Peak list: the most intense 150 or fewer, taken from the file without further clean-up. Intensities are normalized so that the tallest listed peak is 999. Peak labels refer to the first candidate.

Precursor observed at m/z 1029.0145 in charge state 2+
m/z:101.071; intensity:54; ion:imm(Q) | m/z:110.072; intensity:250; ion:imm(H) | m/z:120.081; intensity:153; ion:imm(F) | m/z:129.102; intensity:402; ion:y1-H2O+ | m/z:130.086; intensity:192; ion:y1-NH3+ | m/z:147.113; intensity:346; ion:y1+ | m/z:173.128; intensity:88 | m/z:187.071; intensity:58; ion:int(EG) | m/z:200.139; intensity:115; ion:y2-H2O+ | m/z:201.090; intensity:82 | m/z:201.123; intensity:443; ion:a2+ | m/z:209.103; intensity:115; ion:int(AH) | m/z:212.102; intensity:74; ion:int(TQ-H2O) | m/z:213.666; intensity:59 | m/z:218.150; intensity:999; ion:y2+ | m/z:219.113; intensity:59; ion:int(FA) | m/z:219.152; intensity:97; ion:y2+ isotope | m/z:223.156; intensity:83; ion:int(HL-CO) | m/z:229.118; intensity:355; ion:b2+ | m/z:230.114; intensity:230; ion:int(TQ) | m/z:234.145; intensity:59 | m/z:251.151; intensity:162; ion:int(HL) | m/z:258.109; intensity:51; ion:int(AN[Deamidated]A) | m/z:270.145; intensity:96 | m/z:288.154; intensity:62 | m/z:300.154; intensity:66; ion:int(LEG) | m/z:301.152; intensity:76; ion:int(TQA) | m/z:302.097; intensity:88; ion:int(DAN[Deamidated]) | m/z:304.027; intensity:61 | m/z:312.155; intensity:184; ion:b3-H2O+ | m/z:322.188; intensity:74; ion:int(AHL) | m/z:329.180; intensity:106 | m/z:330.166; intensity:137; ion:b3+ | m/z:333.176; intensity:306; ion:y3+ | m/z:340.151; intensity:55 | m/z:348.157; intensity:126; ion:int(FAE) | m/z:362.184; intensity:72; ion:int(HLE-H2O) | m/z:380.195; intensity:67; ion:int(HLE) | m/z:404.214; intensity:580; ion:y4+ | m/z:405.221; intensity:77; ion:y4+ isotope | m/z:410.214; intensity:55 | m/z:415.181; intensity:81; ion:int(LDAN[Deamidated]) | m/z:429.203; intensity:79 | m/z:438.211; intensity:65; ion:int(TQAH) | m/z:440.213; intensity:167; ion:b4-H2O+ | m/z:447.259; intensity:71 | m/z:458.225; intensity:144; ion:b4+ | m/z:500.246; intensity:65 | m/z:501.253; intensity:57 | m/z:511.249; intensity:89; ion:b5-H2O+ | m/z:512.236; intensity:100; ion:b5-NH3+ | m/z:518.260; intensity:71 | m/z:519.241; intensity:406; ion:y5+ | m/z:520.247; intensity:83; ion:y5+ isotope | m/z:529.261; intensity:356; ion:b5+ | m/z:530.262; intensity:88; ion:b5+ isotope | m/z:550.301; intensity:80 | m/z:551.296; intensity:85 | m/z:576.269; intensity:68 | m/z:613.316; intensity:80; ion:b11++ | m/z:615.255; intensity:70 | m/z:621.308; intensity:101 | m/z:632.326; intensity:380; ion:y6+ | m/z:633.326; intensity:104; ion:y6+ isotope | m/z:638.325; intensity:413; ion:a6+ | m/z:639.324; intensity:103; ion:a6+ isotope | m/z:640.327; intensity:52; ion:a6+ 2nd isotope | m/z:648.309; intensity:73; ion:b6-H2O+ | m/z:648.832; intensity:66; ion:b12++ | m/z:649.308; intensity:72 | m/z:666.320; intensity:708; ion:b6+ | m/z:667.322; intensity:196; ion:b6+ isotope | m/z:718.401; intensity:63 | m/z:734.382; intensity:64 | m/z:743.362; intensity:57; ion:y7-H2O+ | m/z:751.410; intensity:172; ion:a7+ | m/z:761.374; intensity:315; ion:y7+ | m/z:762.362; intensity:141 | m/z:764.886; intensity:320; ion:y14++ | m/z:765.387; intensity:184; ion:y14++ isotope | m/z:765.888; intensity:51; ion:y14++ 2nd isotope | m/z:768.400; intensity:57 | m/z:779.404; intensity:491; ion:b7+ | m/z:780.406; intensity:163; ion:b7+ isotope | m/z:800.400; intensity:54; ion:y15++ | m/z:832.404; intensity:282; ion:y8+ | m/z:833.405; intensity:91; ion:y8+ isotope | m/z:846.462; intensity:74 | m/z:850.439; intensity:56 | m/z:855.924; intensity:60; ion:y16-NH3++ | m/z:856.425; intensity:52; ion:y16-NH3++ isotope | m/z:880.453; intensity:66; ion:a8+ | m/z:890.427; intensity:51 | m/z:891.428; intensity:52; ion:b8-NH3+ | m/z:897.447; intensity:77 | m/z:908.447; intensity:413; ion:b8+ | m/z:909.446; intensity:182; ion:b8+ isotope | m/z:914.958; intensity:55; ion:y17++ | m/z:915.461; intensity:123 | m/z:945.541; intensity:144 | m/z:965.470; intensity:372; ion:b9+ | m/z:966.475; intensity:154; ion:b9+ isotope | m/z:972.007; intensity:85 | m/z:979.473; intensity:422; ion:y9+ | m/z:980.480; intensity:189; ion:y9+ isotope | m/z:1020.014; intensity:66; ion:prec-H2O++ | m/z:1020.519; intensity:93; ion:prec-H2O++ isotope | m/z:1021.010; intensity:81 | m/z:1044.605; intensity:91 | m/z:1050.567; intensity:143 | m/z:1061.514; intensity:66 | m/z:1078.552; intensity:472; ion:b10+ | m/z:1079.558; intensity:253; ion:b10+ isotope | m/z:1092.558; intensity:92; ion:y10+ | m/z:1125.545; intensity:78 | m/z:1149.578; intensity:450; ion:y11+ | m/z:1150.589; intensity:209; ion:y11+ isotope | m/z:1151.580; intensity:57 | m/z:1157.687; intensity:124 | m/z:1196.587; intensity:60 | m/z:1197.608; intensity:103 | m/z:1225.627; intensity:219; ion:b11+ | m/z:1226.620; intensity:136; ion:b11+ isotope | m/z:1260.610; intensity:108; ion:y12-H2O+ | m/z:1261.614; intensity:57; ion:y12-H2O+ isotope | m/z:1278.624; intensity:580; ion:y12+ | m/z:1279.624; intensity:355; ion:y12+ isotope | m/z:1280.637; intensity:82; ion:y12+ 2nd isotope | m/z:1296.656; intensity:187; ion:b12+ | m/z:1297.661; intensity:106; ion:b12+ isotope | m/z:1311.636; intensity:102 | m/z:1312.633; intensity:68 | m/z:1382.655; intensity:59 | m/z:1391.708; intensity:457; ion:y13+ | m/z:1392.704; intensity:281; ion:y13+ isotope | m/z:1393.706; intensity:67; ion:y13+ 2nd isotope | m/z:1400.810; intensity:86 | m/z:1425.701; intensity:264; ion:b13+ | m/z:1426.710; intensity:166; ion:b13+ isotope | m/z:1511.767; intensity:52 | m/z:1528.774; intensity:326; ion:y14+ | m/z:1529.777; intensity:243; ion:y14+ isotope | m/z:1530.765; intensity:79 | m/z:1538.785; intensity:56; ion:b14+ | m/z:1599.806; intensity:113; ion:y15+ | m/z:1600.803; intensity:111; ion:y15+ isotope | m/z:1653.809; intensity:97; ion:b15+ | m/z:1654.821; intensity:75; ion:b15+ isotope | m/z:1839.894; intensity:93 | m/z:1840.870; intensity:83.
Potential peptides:
* DLTQAHLEGIFAELDAN[Deamidated]AK - secure, 99%
Mods: deamidation on N17
Molecular formula: C90H141N23O32
Mass error: +1.5 ppm
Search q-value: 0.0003
Species: Helicobacter cinaedi
Measured neutral mass: 2056.014 Da

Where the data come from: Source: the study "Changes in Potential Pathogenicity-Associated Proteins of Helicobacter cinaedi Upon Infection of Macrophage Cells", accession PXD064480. Sample organism: Helicobacter cinaedi CCUG 18818 = ATCC BAA-847. The sample: strain: ATCC BAA-847. Digested with trypsin. The peptides were measured on Q Exactive HF.